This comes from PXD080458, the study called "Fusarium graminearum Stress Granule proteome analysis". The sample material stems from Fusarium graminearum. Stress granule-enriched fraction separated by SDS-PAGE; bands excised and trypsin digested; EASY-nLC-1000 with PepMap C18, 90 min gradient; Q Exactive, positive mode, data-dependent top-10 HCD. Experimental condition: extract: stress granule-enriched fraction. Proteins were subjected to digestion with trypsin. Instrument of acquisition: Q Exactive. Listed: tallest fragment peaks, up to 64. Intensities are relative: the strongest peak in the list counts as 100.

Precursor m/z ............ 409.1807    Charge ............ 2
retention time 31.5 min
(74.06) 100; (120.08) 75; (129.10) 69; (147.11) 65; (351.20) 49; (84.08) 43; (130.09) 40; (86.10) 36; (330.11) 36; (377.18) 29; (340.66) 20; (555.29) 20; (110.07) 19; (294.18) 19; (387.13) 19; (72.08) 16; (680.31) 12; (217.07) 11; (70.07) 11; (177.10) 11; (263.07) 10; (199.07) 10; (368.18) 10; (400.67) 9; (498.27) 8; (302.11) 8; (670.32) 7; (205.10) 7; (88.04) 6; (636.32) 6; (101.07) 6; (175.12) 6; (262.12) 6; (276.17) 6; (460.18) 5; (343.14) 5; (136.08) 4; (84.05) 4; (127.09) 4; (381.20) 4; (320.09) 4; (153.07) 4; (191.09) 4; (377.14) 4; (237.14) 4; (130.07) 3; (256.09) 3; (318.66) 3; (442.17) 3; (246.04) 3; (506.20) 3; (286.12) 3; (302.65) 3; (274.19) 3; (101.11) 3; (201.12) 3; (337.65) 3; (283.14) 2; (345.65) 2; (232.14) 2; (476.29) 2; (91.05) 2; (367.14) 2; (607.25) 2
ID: M[+15.9949]DGFGFK, very high, 99%
Elemental formula: C37H52N8O11S
Monoisotopic mass: 816.3476 Da
Error: -1.0 ppm
Bonds covered: 6 of 6
Neutral mass: 816.347 Da
Stretches of unproven order: none
Identified fragments:
| m/z | ion |
|---|---|
| 84.08 | immonium K-NH3 |
| 88.04 | immonium D |
| 101.11 | immonium K |
| 120.08 | immonium F |
| 129.10 | y1-H2O |
| 130.09 | y1-NH3 |
| 147.11 | y1 |
| 199.07 | b2-CH4SO |
| 256.09 | b3-CH4SO |
| 262.12 | internal GFG |
| 263.07 | b2 |
| 276.17 | y2-H2O |
| 294.18 | y2 |
| 320.09 | b3 |
| 351.20 | y3 |
| 377.14 | internal DGFG |
| 377.18 | precursor-CH4SO(2+) |
| 400.67 | precursor-NH3(2+) |
| 460.18 | b5-CH4SO |
| 498.27 | y4 |
| 555.29 | y5 |
| 607.25 | b6-CH4SO |
| 670.32 | y6 |